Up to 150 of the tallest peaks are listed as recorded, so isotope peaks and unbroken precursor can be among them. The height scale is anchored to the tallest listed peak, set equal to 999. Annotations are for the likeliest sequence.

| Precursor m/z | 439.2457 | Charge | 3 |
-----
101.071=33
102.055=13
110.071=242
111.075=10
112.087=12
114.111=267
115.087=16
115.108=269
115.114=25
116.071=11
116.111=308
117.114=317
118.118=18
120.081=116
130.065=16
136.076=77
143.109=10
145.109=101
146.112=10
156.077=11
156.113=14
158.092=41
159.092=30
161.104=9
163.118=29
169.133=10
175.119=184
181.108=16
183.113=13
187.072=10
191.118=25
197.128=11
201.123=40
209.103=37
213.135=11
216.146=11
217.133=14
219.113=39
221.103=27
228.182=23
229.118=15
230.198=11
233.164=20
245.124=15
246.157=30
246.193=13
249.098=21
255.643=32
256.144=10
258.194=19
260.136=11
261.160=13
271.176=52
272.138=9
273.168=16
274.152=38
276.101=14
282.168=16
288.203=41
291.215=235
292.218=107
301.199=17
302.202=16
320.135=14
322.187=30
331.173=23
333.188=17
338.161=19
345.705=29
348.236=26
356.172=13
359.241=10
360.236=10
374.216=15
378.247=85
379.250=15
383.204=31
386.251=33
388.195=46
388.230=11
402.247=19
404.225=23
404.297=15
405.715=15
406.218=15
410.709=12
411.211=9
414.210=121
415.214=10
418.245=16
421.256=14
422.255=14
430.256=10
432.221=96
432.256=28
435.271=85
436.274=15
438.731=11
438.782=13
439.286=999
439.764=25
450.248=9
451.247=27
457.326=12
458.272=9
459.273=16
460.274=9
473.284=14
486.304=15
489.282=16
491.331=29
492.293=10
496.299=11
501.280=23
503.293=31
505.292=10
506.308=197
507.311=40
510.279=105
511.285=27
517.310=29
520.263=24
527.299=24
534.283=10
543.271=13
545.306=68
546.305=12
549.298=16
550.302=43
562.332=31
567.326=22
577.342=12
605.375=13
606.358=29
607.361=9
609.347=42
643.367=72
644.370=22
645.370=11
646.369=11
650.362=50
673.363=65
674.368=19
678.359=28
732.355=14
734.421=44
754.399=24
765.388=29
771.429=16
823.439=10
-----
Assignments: 175.119: y1 +R, 288.203: y2 +L, 435.271: y3 +F, 506.308: y4 +A, 643.367: y5 +H, 322.187: y5(2+), 771.429: y6 +Q, 274.152: b1 +(itraq4)-E, 331.173: b2 +G, 432.221: b3 +T, 545.306: b4 +L, 673.363: b5 +Q, 405.715: b6(2+) +H, 158.092: y1-17, 271.176: y2-17, 418.245: y3-17, 489.282: y4-17, 754.399: y6-17, 414.210: b3-18, 527.299: b4-18, 246.157: a1, 404.225: a3, 517.310: a4, 645.370: a5, 181.108: HA-28 internal, 191.118: AF-28 internal, 209.103: HA internal, 219.113: AF internal, 233.164: FL-28 internal, 261.160: FL internal, 356.172: HAF internal, 450.248: LQHA internal, 101.071: Imm-Q, 102.055: Imm-E, 110.071: Imm-H, 112.087: Imm-R-17, 120.081: Imm-F, 145.109: cleaved tag, 114.111: reporter, 115.108: reporter, 115.114: reporter, 116.111: reporter, 117.114: reporter, 111.075: Imm-H 13C, 118.118: reporter 13C, 146.112: cleaved tag 13C, 406.218: b6(2+) 13C, 415.214: b3-18 13C, 436.274: y3 13C, 507.311: y4 13C, 546.305: b4 13C, 644.370: y5 13C, 674.368: b5 13C
Shortlist:
1) (itraq4)-EGTLQHAFLR (confidence 99%)
Elemental formula: C56[13C]3H94N17[15N]O16; Theoretical neutral mass: 1314.7166 Da; Mass error: -1.0 ppm; Matched intensity: 50%; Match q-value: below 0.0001; Protein: BOS complex subunit NCLN (Ncln, Q8VCM8); Residues: 330-339; Taxon: Mus musculus; Measured neutral mass: 1314.715 Da; Order not fixed by the main ion series: none

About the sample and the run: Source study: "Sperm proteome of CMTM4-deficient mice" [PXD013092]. The sample was prepared from Mus musculus. Sample conditions: material: sperm; itraq mix: Cmtm4 knockout and wild type. The digestion used trypsin. Measurements were performed with Q Exactive as the instrument.